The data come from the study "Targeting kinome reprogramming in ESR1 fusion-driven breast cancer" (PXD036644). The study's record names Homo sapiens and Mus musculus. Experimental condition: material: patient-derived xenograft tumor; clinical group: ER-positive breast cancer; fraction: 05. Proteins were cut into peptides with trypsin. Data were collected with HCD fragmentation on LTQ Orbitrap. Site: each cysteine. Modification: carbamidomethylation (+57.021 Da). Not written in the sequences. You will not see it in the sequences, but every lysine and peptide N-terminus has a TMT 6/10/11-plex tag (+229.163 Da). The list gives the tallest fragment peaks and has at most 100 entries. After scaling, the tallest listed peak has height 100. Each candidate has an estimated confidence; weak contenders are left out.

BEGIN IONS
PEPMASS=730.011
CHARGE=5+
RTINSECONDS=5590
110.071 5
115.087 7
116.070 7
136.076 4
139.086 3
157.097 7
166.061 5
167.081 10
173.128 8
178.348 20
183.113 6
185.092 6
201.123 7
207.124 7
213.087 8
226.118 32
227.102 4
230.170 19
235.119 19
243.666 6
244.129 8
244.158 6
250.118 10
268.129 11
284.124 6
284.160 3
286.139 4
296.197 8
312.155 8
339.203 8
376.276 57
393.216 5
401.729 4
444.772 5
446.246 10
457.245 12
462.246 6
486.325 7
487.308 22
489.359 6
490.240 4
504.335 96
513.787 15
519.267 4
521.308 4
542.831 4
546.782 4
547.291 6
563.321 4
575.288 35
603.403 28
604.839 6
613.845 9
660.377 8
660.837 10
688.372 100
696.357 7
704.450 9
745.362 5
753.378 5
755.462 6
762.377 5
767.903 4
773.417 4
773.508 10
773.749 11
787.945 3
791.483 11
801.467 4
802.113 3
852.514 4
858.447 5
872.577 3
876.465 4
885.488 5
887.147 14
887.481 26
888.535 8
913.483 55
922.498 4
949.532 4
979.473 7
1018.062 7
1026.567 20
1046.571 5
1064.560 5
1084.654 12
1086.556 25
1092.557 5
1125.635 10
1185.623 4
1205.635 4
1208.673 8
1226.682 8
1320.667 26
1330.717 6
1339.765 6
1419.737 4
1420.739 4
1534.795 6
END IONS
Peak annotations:
- y1 +K, 376.276
- y2 +Q, 504.335
- y3 +V, 603.403
- y4 +T, 704.450
- y5 +S, 791.483
- y6 +P, 888.535
- y6(2+), 444.772
- b2 +TD, 446.246
- b3 +E, 575.288
- b4 +L, 688.372
- b6 +PQ, 913.483
- b7 +L, 1026.567
- b8 +V, 1125.635
- b9 +T, 1226.682
- b10 +L, 1339.765
- b15(2+), 949.532
- b16(2+) +H, 1018.062
- b17(2+) +G, 1046.571
- b19(3+) +PE, 773.417
- b22(3+) +ILD, 887.147
- y2-H2O, 486.325
- y2-NH3, 487.308
- y2-NH3(2+), 244.158
- b9-H2O, 1208.673
- a3, 547.291
- a4, 660.377
- a6, 885.488
- int. PS-CO, 157.097
- int. PS-H2O, 167.081
- int. VT-CO, 173.128
- int. VT-H2O, 183.113
- int. PS, 185.092
- int. VT, 201.123
- int. PH-CO, 207.124
- int. PQ, 226.118
- int. PE, 227.102
- int. PH, 235.119
- int. PST-H2O, 268.129
- int. GPE, 284.124
- int. VPS, 284.160
- int. PST, 286.139
- int. DVP, 312.155
- int. LPQ, 339.203
- int. HPNL, 462.246
- int. PNLHG, 519.267
- int. PHPNLH, 696.357
- imm(H), 110.071
- tag ion, 230.170
- b19(3+) iso1, 773.749
- b22(3+) iso1, 887.481
Top hit: TDELPQLVTLPHPNLHGPEILDVPSTVQK (99%)
Calculated mass: 3645.0183 Da; Explained intensity: 69%; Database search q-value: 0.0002; Measured neutral mass: 3645.019 Da